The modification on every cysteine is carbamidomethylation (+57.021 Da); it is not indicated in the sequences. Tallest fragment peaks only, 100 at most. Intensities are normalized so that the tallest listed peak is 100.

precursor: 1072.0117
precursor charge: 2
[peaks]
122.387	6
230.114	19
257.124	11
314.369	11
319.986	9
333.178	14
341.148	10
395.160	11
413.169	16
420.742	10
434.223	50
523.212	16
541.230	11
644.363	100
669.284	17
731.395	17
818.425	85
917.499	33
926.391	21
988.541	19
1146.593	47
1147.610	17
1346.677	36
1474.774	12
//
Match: (pyro)-QAETQQQEAGTAVSSPITGEK (99%)
Modified residues: cyclisation to pyroglutamate on the N-terminus; Calculated monoisotopic mass: 2142.0077 Da; Precursor mass error: +0.5 ppm; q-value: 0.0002; Neutral mass: 2142.009 Da; Order not fixed by the main ion series: Q1-T4, G10-T11, P16-I17, G19-K21
Interpreted peaks:
internal TQ	230.11
internal QQ	257.12
y3	333.18
b4-H2O	395.16
b4	413.17
y4	434.22
b5-H2O	523.21
b5	541.23
y6	644.36
b6	669.28
y7	731.40
y8	818.43
y9	917.50
b8	926.39
y10	988.54
y12	1146.59
y14	1346.68

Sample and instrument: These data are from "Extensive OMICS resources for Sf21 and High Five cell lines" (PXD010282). The study's record names Spodoptera frugiperda and Trichoplusia ni. Conditions of this sample: strain: High Five; material: cells; extract: tryptic peptides, high pH reversed-phase prefractionated; method: MaxQuant Andromeda peak list, HCD FTMS. Proteolysis was carried out with trypsin. The software merged each recognised isotope cluster into one peak at charge 1.